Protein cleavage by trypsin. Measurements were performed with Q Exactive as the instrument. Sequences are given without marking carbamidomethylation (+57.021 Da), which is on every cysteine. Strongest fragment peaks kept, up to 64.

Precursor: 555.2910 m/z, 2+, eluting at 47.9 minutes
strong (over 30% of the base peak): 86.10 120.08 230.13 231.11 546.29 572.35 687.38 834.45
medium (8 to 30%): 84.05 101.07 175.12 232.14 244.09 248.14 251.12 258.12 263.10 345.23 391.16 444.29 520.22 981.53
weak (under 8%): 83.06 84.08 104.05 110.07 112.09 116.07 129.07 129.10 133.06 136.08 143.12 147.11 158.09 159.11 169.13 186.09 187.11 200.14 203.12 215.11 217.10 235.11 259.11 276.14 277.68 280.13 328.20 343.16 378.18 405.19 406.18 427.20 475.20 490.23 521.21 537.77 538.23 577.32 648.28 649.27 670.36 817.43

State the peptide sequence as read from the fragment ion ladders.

Precursor (2+) at m/z 555.2910: neutral mass 1108.567 Da.

The y ladder begins at 19.018 (water plus a proton) and is read from the C-terminus:
y1 175.12: +156.10 = R
y2 232.14: +57.02 = G
y3 345.23: +113.09 = L/I
y4 444.29: +99.06 = V
y5 572.35: +128.06 = Q
y6 687.38: +115.03 = D
y7 834.45: +147.07 = F
y8 981.53: +147.08 = F
Intact peptide (MH+) less the final y ion: 128.04 = Q

With a proton (1.007) as the starting point, the b ladder from the N-terminus reads:
b2 276.14: +275.13 = a gap that could be F + Q, or K + M(+15.99)
b4 538.23: +262.09 = a gap that could be D + F, or M + M

The assignment is QFFDQVLGR, and calculation gives its mass as 1108.567 Da. These steps cannot tell L from I.

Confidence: 0.99
Fragment annotation: 120.08 [Imm-F], 834.45 [y7], 546.29 [p-H2O++], 687.38 [y6], 572.35 [y5], 86.10 [Imm-L/I], 345.23 [y3], 232.14 [y2], 248.14 [a2], 444.29 [y4], 258.12 [b2-H2O], 175.12 [y1], 101.07 [a1], 84.05 [Imm-Q-NH3], 263.10 [FD internal], 520.22 [b4-H2O], 981.53 [y8], 244.09 [DQ internal], 391.16 [FDQ internal], 521.21 [b4-NH3], 276.14 [b2], 406.18 [b3-NH3], 215.11 [y2-NH3], 158.09 [y1-NH3], 648.28 [b5-H2O], 343.16 [DQV internal], 259.11 [b2-NH3], 328.20 [y3-NH3], 235.11 [FD-CO internal], 538.23 [b4], 490.23 [FDQV internal], 112.09 [Imm-R-NH3], 405.19 [b3-H2O], 817.43 [y7-NH3], 649.27 [b5-NH3]